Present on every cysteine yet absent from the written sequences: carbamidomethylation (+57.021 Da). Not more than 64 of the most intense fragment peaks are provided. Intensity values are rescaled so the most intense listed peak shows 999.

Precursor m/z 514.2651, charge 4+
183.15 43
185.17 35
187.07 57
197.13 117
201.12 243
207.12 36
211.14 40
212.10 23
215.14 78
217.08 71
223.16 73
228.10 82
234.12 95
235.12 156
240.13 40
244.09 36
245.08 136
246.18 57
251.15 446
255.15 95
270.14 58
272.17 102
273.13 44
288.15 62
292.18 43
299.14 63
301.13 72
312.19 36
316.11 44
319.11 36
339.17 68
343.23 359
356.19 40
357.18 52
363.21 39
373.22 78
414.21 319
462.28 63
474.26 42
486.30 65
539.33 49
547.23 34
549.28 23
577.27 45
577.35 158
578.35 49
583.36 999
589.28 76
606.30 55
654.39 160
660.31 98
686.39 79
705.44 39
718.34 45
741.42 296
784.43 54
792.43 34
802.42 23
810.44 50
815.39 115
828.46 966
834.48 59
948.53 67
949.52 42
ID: LHYYTADELNEKPHPVK
Confidence in the match: 99%
Molecular formula: C94H140N24O28 | Intensity explained: 28% | Backbone bonds with an ion: 9 of 16 | Species: Leishmania mexicana | Peptide ends: one end was not made by the enzyme
Marked peaks:
183.15 43 [?]
185.17 35 [?]
187.07 57 [?]
197.13 117 [?]
201.12 243 [?]
207.12 36 [?]
211.14 40 [?]
212.10 23 [?]
215.14 78 [?]
217.08 71 [?]
223.16 73 [a2]
228.10 82 [?]
234.12 95 [?]
235.12 156 [?]
240.13 40 [?]
244.09 36 [?]
245.08 136 [?]
246.18 57 [y2]
251.15 446 [b2]
255.15 95 [?]
270.14 58 [?]
272.17 102 [?]
273.13 44 [?]
288.15 62 [?]
292.18 43 [?]
299.14 63 [?]
301.13 72 [?]
312.19 36 [?]
316.11 44 [internal ADE]
319.11 36 [?]
339.17 68 [internal ELN-18]
343.23 359 [y3]
356.19 40 [?]
357.18 52 [internal ELN]
363.21 39 [internal KPH]
373.22 78 [?]
414.21 319 [b3]
462.28 63 [y4-18]
474.26 42 [?]
486.30 65 [?]
539.33 49 [?]
547.23 34 [?]
549.28 23 [a4]
577.27 45 [b4]
577.35 158 [y5]
578.35 49 [?]
583.36 999 [?]
589.28 76 [?]
606.30 55 [?]
654.39 160 [?]
660.31 98 [b5-18]
686.39 79 [?]
705.44 39 [y6]
718.34 45 [?]
741.42 296 [?]
784.43 54 [?]
792.43 34 [?]
802.42 23 [?]
810.44 50 [?]
815.39 115 [?]
828.46 966 [?]
834.48 59 [y7]
948.53 67 [y8]
949.52 42 [?]

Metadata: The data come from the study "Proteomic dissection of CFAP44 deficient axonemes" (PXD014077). Source organism: Leishmania mexicana MHOM/GT/2001/U1103. The protease here was trypsin. How were the spectra acquired? On Q Exactive, using HCD.